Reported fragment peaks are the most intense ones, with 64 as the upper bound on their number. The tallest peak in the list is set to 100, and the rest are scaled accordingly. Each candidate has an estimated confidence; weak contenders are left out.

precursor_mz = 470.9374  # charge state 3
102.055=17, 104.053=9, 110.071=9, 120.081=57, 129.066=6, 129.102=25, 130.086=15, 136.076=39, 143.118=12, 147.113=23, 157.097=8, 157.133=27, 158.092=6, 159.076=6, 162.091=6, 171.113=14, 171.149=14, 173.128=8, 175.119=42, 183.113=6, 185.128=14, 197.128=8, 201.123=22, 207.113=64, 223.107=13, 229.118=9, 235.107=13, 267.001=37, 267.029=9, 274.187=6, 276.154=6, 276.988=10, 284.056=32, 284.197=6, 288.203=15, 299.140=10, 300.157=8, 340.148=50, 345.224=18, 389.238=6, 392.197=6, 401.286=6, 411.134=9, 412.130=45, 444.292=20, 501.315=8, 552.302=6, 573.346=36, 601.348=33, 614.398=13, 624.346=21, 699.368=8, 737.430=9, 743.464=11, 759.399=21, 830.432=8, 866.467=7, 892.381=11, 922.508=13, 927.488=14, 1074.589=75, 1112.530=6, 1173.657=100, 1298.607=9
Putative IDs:
1) VALLSPAGEEVAVR | 99%
Chemical formula: C62H107N17O20
Calculated mass: 1409.7878 Da
Intensity explained: 15%
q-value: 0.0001
Taxon: Danio rerio
Order not fixed by the main ion series: V1-A2, L4-S5, G8-E10
Fragment ions: Imm-E = 102.06 | a2 = 143.12 | y1-NH3 = 158.09 | b2 = 171.11 | y1 = 175.12 | y2 = 274.19 | b3 = 284.20 | y3 = 345.22 | y4 = 444.29 | y7 = 759.40 | y8 = 830.43 | y9 = 927.49

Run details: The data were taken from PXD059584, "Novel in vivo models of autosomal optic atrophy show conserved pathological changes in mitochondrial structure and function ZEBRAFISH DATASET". The sample was prepared from Danio rerio. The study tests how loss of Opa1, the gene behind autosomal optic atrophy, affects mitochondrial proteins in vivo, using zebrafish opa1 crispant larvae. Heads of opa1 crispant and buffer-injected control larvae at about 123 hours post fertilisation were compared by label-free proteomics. Experimental condition: material: larval heads. The digesting enzyme was trypsin. Tandem mass spectra were obtained on Q Exactive. Charge deconvolution was applied to those fragments whose charge was readable.